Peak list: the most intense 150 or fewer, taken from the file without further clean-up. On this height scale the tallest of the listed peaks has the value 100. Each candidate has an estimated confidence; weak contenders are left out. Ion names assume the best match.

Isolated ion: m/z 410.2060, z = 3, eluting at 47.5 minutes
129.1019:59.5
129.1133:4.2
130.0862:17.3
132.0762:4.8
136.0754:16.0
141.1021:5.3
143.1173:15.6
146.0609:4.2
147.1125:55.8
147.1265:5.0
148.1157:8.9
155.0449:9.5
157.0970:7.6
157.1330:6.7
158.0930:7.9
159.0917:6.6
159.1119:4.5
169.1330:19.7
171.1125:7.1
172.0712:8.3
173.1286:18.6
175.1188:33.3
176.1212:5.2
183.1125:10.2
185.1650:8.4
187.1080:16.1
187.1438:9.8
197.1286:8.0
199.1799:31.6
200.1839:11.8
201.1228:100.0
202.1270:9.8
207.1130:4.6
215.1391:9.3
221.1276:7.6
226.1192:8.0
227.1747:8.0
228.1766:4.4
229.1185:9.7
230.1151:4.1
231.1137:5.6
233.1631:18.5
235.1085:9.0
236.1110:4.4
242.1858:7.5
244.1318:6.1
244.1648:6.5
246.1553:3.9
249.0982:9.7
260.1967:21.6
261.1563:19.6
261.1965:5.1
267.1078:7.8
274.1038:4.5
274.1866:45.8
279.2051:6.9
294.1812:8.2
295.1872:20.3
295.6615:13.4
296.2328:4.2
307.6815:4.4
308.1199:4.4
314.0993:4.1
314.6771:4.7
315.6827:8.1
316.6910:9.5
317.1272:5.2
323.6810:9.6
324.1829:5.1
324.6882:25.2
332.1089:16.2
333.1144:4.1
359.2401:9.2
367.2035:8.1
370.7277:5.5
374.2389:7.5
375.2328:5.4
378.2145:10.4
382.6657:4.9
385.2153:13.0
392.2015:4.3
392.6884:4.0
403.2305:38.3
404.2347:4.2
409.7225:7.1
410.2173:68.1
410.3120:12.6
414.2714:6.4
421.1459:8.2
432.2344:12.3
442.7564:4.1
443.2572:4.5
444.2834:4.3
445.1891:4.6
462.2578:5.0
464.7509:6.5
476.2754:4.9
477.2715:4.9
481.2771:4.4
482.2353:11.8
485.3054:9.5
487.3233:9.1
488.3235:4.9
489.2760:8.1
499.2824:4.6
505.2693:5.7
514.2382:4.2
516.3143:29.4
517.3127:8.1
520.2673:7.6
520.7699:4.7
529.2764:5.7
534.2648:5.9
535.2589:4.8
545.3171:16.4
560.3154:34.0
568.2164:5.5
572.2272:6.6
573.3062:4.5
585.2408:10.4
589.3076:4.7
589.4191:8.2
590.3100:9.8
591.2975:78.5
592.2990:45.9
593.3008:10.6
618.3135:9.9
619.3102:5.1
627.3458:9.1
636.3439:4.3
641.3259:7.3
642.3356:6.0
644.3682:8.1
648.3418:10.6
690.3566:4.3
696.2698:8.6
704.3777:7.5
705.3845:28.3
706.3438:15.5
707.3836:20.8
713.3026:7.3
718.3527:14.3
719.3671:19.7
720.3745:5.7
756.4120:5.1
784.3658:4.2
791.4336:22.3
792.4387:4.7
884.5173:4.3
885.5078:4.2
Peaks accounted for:
| m/z | ion |
|---|---|
| 175.1188 | y1 +R |
| 274.1866 | y2 +V |
| 403.2305 | y3 +E |
| 516.3143 | y4 +L |
| 644.3682 | y5 +Q |
| 791.4336 | y6 +F |
| 464.7509 | y7++ +H |
| 529.2764 | y8++ +E |
| 172.0712 | b2 +GN |
| 585.2408 | b5 +EHF |
| 713.3026 | b6 +Q |
| 158.0930 | y1-NH3 |
| 385.2153 | y3-H2O |
| 499.2824 | y4-NH3 |
| 627.3458 | y5-NH3 |
| 520.2673 | y8-H2O++ |
| 155.0449 | b2-NH3 |
| 421.1459 | b4-NH3 |
| 568.2164 | b5-NH3 |
| 696.2698 | b6-NH3 |
| 129.1133 | R immonium |
| 176.1212 | y1 isotope |
| 404.2347 | y3 isotope |
| 517.3127 | y4 isotope |
| 520.7699 | y8-H2O++ isotope |
| 792.4387 | y6 isotope |
Best candidate: GNEHFQLEVR 0.99
Precursor error: -2.8 ppm | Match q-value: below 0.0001 | Observed mass: 1227.596 Da | Order not fixed by the main ion series: G1-N2

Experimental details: Sample organism: Cricetulus griseus. Sample details: strain: CHO-K1 (monoclonal antibody producing); material: cells; medium: SFM-II; treatment: temperature shift to 31 °C. The protease used was trypsin. Instrument: Orbitrap Eclipse (fragmentation by HCD).